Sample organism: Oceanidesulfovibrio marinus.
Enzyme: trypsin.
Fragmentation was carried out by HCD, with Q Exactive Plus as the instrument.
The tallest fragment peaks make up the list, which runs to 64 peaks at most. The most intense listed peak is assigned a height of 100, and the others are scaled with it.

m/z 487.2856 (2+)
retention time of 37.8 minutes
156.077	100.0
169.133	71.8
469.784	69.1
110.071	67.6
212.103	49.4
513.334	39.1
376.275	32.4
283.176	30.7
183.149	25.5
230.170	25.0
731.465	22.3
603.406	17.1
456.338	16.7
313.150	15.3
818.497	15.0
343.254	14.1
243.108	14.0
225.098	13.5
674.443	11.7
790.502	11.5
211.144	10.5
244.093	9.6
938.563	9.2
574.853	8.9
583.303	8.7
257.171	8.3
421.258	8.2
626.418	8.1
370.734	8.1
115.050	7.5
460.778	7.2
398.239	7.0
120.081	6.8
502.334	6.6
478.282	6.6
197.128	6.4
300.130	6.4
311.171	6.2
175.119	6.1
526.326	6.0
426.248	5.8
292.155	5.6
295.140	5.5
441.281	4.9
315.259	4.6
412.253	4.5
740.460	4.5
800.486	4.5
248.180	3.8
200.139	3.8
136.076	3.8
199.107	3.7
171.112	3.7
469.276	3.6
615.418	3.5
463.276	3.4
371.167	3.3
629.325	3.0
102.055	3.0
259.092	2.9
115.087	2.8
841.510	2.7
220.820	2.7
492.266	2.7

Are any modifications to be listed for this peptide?
Yes - a TMT 6/10/11-plex tag on the N-terminus.

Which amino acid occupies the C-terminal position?
H, histidine.

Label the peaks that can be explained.
156.077 y1 +H, 243.108 y2 +S, 300.130 y3 +G, 371.167 y4 +A, 343.254 b1 +[+229.1629]-L, 456.338 b2 +L, 603.406 b3 +F, 674.443 b4 +A, 731.465 b5 +G, 818.497 b6 +S, 225.098 y2-H2O, 800.486 b6-H2O, 315.259 a1, 790.502 a6, 478.282 precursor-H2O^2+, 110.071 imm H, 120.081 imm F, 230.170 intact tag

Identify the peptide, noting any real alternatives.
[+229.1629]-LLFAGSH
Estimated confidence: very strong
Lower-ranked matches: none